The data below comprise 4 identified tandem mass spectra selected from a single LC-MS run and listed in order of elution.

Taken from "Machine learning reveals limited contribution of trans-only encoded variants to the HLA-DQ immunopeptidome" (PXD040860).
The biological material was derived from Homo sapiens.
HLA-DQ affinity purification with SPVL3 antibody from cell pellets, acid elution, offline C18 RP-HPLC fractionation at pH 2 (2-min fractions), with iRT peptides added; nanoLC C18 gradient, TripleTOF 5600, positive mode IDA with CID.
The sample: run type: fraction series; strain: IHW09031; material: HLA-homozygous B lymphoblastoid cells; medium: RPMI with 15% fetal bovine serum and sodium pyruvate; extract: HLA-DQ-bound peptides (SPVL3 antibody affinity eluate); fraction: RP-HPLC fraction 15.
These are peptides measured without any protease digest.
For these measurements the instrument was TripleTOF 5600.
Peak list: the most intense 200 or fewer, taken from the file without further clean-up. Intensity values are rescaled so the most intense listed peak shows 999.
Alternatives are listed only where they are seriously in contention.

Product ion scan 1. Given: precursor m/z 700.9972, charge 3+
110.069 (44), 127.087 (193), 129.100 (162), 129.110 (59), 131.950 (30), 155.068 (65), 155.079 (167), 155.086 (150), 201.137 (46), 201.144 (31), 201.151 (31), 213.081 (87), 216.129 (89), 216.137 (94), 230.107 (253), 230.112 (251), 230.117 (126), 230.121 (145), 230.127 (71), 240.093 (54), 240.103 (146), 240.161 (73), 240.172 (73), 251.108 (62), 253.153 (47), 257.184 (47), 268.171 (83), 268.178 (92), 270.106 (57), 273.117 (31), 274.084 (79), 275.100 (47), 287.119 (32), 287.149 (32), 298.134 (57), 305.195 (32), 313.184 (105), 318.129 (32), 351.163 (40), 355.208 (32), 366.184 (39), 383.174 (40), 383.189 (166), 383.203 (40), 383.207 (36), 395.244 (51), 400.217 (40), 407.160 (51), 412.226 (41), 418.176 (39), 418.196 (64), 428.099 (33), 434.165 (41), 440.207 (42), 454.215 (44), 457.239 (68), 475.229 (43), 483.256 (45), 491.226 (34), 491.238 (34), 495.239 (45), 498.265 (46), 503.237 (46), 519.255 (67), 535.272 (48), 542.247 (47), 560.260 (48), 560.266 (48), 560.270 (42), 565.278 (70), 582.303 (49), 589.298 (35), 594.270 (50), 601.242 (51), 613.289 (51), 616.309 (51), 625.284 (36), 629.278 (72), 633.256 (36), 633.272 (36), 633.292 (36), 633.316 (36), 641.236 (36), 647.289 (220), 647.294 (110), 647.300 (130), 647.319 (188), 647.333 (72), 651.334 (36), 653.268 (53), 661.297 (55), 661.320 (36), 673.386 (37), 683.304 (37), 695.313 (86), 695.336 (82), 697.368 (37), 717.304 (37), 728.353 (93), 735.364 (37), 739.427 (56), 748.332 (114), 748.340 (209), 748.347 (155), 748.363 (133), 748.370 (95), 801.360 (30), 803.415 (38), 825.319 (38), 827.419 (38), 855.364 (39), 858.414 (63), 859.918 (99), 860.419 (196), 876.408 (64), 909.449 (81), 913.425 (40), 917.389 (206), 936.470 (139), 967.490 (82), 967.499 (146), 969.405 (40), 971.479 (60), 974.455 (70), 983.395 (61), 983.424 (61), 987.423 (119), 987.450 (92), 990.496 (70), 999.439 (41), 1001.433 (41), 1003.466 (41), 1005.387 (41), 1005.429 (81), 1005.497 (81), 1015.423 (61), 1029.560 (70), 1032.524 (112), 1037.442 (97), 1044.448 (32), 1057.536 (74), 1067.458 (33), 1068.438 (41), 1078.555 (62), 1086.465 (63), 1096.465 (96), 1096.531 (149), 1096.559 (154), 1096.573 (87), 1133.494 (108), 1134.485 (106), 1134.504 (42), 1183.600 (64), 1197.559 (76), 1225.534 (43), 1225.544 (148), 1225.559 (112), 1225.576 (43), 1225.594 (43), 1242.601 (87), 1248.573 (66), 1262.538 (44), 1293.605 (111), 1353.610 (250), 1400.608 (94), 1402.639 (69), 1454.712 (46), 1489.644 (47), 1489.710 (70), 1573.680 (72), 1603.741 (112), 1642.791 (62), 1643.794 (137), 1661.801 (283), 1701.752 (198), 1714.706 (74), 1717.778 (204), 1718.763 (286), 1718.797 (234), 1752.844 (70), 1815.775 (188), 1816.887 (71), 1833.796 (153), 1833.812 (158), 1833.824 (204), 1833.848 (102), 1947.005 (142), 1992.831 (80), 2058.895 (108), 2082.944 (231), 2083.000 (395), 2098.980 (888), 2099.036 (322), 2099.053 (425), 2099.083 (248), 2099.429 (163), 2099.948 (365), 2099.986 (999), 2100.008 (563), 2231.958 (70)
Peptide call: GPIDGPSKSGAEEQTSKDSPN
How sure: 98%
Calculated mass: 2099.9607 Da; Matched intensity: 26%; Bond coverage: 12 of 20; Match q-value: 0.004
Fragment assignments: y16+ = 1661.801, y2+ = 230.112, b14+ = 1353.610, y17+ = 1718.797, y18++ = 917.389, y17-NH3+ = 1701.752, y17++ iso1 = 860.419, a2+ = 127.087, y18-H2O+ = 1815.775, b2+ = 155.079, b4+ = 383.189, y18+ = 1833.812, y7+ = 748.347, b12+ = 1096.531, b19++ = 936.470, y16-H2O+ = 1643.794, y6+ = 647.300, b13+ = 1225.559, internal PSK = 313.184, y17++ = 859.918, y9-H2O+ = 987.450, y2-NH3+ = 213.081, precursor-NH3+++ = 695.313, b3+ = 268.171, b11+ = 967.490, y9+ = 1005.429, a3+ = 240.172, y6-H2O+ = 629.278, internal PSKSG = 457.239, b6-H2O+ = 519.255, y8+ = 876.408, internal SKDS = 418.196, y8-H2O+ = 858.414, b12-H2O+ = 1078.555, internal DGP = 270.106, b13++ = 613.289, y11-H2O++ = 594.270, y5-H2O+ = 542.247, b15+ = 1454.712, y9++ = 503.237, y12+ = 1262.538, b11-H2O++ = 475.229, y5+ = 560.270, b5+ = 440.207, a5+ = 412.226, internal PSKS = 400.217, b8-NH3+ = 735.364

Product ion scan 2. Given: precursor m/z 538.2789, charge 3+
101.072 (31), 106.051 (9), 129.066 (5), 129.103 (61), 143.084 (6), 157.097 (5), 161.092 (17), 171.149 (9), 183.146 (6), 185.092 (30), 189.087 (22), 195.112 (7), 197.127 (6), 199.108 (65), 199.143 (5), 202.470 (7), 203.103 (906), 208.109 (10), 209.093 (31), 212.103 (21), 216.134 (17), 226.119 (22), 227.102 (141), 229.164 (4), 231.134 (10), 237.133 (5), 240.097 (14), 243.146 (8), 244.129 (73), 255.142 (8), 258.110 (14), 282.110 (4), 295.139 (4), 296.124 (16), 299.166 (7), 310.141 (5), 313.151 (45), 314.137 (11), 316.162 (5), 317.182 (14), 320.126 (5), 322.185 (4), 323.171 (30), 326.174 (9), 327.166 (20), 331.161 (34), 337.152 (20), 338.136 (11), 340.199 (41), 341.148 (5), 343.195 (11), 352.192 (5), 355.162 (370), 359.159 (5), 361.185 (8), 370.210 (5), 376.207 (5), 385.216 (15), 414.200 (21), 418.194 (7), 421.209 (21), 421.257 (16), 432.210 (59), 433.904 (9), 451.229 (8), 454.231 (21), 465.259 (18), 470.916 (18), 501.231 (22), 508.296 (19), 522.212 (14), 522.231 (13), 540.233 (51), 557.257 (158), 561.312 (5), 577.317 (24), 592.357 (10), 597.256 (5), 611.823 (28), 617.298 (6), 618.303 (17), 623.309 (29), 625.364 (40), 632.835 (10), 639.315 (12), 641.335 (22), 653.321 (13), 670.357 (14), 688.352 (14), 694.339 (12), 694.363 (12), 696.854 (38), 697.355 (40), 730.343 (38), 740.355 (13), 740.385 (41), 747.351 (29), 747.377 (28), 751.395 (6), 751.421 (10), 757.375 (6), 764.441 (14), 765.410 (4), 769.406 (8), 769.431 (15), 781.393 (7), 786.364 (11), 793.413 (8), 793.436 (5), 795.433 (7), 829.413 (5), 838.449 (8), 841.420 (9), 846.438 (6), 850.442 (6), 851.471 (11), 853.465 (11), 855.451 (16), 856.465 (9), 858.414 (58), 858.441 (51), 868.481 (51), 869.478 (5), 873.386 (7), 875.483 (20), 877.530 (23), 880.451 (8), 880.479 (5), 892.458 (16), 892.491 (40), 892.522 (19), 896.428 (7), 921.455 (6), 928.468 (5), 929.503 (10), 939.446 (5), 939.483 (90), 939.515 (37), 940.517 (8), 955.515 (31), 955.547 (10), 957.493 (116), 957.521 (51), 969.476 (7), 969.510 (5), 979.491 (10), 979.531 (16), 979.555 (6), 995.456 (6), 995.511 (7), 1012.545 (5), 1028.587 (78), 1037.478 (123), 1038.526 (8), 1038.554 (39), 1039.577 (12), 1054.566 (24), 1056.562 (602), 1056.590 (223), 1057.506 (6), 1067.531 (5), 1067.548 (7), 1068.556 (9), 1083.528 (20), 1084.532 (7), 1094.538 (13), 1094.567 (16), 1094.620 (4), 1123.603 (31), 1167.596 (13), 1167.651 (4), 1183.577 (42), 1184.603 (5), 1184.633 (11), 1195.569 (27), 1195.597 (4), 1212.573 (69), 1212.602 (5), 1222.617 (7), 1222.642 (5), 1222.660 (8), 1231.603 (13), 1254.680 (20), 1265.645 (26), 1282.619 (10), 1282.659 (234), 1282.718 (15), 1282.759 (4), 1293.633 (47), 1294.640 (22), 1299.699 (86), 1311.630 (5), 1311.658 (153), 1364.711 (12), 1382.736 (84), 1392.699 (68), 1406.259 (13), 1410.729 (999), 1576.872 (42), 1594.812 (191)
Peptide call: TSKDSPNKVVPEQPS
How sure: 99%
Calculated mass: 1611.8104 Da; Matched intensity: 65%; Bond coverage: 12 of 14; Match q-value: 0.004
Fragment assignments: b13+ = 1410.729, y2+ = 203.103, b10+ = 1056.562, internal PEQ = 355.162, b12+ = 1282.659, y5+ = 557.257, internal PE = 227.102, b9+ = 957.493, b9-H2O+ = 939.483, a13+ = 1382.736, a10+ = 1028.587, internal KD = 244.129, b13-H2O+ = 1392.699, internal PE-CO = 199.108, b4+ = 432.210, b8+ = 858.441, y5-NH3+ = 540.233, y3-H2O+ = 313.151, internal PNK = 340.199, b13-NH3++ = 697.355, b10-H2O+ = 1038.554, b7+ = 730.343, b13-H2O++ = 696.854, y3+ = 331.161, internal PE-H2O = 209.093, imm. Q = 101.072, y2-H2O+ = 185.092, y14-H2O++ = 747.377, b12-NH3+ = 1265.645, b11++ = 577.317, b5-H2O+ = 501.231, b2+ = 189.087, internal QP = 226.119, internal VPEQ = 454.231, b8-NH3++ = 421.209, internal PN = 212.103, b4-H2O+ = 414.200, a12+ = 1254.680, internal PEQ-H2O = 337.152, a2+ = 161.092, internal SK = 216.134, y9-H2O+ = 979.531, y10+ = 1094.567, internal EQ = 258.110, b3+ = 317.182, internal EQ-H2O = 240.097, y6-NH3+ = 639.315, y3-NH3+ = 314.137, a9+ = 929.503, b12-H2O++ = 632.835, internal VPE = 326.174, b8-NH3+ = 841.420, internal VV-CO = 171.149, y1+ = 106.051, internal NK = 243.146, internal SKDS = 418.194, b3-H2O+ = 299.166, internal VP = 197.127, internal VV = 199.143

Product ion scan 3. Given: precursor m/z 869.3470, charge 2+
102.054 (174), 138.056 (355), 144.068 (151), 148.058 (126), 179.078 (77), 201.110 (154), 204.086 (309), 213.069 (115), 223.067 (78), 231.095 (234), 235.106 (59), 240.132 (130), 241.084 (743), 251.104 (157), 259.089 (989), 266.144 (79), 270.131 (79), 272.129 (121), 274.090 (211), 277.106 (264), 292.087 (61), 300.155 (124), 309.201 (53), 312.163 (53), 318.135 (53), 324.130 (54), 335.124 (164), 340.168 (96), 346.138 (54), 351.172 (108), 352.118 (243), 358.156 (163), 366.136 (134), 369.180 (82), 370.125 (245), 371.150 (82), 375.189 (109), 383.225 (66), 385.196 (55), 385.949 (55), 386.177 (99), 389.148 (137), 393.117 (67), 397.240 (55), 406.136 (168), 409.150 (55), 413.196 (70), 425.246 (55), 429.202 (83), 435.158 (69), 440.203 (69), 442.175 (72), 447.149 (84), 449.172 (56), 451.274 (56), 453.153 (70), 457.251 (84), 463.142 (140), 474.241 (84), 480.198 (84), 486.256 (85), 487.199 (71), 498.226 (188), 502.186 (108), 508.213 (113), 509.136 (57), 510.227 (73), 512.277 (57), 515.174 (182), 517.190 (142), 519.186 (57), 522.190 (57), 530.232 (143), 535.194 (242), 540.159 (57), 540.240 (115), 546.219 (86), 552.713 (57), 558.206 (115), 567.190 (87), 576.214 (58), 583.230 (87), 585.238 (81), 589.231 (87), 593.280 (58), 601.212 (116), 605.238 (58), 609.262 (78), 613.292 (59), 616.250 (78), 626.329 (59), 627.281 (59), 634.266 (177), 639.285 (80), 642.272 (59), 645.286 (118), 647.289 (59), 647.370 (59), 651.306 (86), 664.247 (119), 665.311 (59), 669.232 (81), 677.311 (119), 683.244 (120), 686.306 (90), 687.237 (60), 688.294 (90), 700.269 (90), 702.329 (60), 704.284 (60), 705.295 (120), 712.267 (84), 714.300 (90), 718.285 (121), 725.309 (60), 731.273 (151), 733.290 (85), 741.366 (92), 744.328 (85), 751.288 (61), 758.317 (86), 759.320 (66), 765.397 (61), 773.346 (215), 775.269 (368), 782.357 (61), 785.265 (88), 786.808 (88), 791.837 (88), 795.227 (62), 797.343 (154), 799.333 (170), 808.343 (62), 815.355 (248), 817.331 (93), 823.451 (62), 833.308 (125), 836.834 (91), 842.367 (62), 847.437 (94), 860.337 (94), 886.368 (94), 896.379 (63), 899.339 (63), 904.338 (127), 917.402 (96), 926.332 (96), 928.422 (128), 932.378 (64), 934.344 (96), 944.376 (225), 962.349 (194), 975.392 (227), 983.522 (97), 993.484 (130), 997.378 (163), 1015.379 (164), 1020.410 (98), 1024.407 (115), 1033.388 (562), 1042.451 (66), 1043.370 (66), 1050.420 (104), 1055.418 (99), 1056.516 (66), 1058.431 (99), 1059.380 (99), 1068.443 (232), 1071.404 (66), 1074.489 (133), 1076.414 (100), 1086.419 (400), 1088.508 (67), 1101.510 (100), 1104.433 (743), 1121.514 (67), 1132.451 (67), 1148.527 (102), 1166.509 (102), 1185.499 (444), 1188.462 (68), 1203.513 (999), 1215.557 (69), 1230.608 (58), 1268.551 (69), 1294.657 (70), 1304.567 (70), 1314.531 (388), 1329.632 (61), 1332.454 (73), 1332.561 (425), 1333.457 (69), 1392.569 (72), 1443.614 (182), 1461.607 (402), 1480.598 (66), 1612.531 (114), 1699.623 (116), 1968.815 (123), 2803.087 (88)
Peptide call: EKEESDDEAAVEEEE
How sure: 99%
Calculated mass: 1736.6748 Da; Matched intensity: 38%; Bond coverage: 10 of 14; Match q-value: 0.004
Fragment assignments: b11+ = 1203.513, y2-H2O+ = 259.089, b10+ = 1104.433, b9+ = 1033.388, b11-H2O+ = 1185.499, b12+ = 1332.561, b13+ = 1461.607, b10-H2O+ = 1086.419, b12-H2O+ = 1314.531, y2+ = 277.106, y4+ = 535.194, b8-H2O+ = 944.376, b8+ = 962.349, b4-H2O+ = 498.226, b13-H2O+ = 1443.614, y5+ = 634.266, a1+ = 102.054, y3+ = 406.136, b9-H2O+ = 1015.379, internal VEE = 358.156, b13++ = 731.273, b9++ = 517.190, b2-H2O+ = 240.132, y1+ = 148.058, b7+ = 833.308, internal AVE = 300.155, internal EAA = 272.129, b6+ = 718.285, y6+ = 705.295, b9-H2O++ = 508.213, y9+ = 1020.410, precursor-H2O++ = 860.337, b6-H2O+ = 700.269, b14-H2O++ = 786.808, y7-H2O+ = 758.317, internal AVEE = 429.202, b3-H2O+ = 369.180, b5-H2O+ = 585.238, y5-H2O+ = 616.250, internal VEEE = 487.199, y13+ = 1480.598, y7-H2O+ iso1 = 759.320, b10++ = 552.713

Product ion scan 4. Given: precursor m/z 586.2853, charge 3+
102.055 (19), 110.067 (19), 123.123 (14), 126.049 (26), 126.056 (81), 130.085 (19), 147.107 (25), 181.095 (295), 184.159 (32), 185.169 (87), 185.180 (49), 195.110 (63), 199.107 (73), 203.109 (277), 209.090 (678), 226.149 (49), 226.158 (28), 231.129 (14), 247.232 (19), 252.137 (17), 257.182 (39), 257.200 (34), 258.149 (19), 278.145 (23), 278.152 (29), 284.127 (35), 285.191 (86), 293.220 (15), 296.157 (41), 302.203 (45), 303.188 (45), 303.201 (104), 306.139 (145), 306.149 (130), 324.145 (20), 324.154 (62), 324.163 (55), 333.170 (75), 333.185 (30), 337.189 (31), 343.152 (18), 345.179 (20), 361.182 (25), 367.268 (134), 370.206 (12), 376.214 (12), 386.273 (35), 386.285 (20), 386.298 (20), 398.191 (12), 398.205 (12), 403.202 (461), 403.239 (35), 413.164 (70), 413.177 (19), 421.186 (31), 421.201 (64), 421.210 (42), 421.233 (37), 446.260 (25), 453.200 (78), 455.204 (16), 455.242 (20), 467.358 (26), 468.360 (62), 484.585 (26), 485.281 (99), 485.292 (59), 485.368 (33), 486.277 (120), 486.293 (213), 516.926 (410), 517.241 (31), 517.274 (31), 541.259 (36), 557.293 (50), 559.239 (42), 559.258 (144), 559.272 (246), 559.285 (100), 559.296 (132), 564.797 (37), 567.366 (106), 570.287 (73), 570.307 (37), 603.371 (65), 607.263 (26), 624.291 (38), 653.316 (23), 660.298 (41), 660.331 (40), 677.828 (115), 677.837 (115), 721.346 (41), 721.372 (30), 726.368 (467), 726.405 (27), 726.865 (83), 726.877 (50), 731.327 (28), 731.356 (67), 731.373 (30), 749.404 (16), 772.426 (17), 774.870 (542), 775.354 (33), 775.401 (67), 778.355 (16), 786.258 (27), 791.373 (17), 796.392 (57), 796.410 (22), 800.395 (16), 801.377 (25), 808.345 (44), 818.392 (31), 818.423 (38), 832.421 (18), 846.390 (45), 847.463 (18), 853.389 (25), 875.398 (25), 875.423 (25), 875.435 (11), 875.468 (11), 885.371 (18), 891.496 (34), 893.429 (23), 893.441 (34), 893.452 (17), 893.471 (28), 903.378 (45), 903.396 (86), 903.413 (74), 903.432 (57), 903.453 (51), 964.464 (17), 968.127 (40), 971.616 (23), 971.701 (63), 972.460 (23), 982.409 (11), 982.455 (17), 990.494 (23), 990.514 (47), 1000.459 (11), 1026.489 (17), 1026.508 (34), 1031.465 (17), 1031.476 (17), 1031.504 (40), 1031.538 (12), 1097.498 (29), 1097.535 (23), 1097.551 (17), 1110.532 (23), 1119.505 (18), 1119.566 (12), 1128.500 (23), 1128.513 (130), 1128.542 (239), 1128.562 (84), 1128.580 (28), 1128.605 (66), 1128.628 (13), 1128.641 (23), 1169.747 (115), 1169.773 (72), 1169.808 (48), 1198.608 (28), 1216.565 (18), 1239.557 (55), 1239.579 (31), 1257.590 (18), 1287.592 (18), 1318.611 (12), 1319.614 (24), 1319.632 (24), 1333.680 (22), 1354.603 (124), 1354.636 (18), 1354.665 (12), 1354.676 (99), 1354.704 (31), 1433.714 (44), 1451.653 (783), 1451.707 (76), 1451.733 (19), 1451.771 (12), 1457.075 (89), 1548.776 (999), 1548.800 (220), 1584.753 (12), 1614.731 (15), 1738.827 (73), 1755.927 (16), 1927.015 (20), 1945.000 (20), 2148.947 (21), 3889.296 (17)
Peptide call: [Gln->pyro-Glu]-QPPPPEPKGDATPEGEK
How sure: 99%
Calculated mass: 1755.8315 Da; Matched intensity: 43%; Bond coverage: 12 of 16; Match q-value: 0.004
Fragment assignments: y15+ = 1548.776, b2+ = 209.090, y15++ = 774.870, b7+ = 726.368, b4+ = 403.202, y15+++ = 516.926, a2+ = 181.095, y5+ = 559.272, b3+ = 306.149, y13++ = 677.828, y13+ = 1354.676, y11+ = 1128.562, y14+ = 1451.707, y3+ = 333.170, y9+ = 903.413, internal PKGDAT = 570.287, internal TP = 199.107, internal PEGE = 413.164, y7+ = 731.356, internal PP = 195.110, internal PPE = 324.154, y12-H2O+ = 1239.557, y8+ = 846.390, y14-H2O+ = 1433.714, internal PPPE = 421.210, y10+ = 1031.504, y6+ = 660.331, y11++ = 564.797, y5-H2O+ = 541.259, internal PEG = 284.127, b10+ = 1026.508, b9-H2O+ = 893.441, a3+ = 278.152, b12+ = 1198.608, internal PK = 226.158, y11-H2O+ = 1110.532, b11+ = 1097.535, y2-H2O+ = 258.149, y1-NH3+ = 130.085, imm. E = 102.055, y9-H2O+ = 885.371, y12+ = 1257.590, internal PKGD = 398.205